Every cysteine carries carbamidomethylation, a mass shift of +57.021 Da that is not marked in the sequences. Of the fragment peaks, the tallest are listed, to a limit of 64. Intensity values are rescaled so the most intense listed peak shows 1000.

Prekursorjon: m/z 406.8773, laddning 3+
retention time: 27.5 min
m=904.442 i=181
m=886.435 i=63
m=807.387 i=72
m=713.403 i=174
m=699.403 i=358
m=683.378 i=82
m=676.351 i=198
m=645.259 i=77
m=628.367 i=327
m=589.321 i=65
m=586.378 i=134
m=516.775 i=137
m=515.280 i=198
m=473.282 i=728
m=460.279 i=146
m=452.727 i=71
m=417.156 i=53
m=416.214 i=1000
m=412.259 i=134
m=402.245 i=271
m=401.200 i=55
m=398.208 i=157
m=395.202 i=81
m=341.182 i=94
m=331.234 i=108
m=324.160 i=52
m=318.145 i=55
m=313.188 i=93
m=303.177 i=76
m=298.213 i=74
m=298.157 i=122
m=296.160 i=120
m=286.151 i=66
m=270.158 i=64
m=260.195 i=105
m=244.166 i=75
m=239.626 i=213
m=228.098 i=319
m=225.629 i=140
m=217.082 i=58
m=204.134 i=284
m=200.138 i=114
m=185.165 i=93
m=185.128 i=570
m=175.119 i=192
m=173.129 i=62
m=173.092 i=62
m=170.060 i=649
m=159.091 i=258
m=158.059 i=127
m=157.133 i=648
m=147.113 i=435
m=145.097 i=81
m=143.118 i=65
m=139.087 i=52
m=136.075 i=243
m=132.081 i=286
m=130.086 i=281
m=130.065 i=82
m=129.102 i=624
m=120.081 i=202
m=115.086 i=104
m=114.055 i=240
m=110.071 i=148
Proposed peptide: WKPMSEEAIK
Assignment confidence: very high
PTMs: none; Molecular formula: C55H87N13O16S; Theoretical neutral mass: 1217.6114 Da; Mass error: -1.1 ppm; Share of listed intensity explained: 24%; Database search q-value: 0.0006; Stretches of unproven order: none
Ion assignments: 129.102: y1-H2O; 130.086: y1-NH3; 147.113: y1; 159.091: imm. W; 260.195: y2; 298.157: b2-NH3; 331.234: y3; 395.202: b3-NH3; 401.200: precursor-NH3+++; 452.727: y8++; 460.279: y4; 516.775: y9++; 589.321: y5; 676.351: y6; 807.387: y7; 886.435: y8-H2O; 904.442: y8

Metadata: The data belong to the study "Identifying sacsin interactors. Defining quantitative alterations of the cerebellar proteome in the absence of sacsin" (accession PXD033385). The study covers Homo sapiens and Mus musculus. Sample details: strain: C57BL/6; material: cerebellum; genotype: wild type; extract: whole tissue lysate (8 M urea); method: Orbitrap Exploris 480. Protein cleavage by trypsin. Method used for fragmentation: HCD.